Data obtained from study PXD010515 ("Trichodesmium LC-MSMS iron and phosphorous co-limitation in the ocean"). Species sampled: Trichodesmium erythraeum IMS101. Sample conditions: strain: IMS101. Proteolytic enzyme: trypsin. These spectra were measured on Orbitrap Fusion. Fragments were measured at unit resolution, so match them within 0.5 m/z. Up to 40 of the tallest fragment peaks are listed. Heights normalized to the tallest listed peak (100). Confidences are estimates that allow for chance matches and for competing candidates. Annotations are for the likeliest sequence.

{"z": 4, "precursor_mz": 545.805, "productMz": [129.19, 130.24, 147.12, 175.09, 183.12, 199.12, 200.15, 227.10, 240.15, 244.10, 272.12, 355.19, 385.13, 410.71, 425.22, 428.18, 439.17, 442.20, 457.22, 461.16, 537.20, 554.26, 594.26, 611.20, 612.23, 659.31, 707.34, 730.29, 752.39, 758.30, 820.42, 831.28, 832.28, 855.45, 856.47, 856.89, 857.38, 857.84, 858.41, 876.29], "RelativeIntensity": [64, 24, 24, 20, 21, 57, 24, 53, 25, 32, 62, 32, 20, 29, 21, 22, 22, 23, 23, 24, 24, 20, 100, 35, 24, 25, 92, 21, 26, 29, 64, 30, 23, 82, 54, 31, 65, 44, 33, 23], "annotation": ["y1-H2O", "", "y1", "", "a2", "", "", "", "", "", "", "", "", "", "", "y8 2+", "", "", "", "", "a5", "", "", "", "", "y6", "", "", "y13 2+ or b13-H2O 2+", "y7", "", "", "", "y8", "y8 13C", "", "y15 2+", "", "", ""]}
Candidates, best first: {"IPEKPIFENEKPVVENVAK": "good"}
PTMs: none | Molecular formula: C100H162N24O30 | Calculated mass: 2179.1889 Da | Share of listed intensity explained: 30% | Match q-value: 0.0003 | Protein match: SH3b domain-containing protein (Tery_4714, Q10VP7) | Measured neutral mass: 2179.191 Da